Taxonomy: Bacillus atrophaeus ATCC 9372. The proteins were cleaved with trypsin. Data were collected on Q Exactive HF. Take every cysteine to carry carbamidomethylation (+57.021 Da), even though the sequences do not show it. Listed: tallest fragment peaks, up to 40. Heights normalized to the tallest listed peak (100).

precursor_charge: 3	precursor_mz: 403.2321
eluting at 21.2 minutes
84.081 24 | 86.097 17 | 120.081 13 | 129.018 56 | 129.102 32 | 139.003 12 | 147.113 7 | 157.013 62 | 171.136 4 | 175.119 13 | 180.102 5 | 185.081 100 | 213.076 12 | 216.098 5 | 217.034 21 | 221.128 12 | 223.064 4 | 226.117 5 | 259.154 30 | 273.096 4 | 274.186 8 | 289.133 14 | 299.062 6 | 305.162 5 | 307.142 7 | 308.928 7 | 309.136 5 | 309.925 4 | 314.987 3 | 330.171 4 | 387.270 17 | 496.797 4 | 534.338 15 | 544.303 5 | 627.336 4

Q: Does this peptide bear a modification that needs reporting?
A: Negative.

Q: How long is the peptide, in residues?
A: 10 residues.

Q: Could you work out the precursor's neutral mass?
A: M = (m/z − 1.00728) × 3 = 1206.674 Da.

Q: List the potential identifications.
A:
- TNKSDKFIVR	very high

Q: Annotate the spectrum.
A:
175.119 y1 +R
274.186 y2 +V
387.270 y3 +I
534.338 y4 +F
496.797 y8++
216.098 b2 +TN
84.081 K-NH3 immonium
86.097 L/I immonium
120.081 F immonium

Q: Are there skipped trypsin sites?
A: 2 in total, after K3 and K6.

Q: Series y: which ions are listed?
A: y1, y2, y3, y4 and y8.

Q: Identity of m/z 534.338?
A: m/z 534.338 is y4: the last 4 residues (FIVR), charge 1+.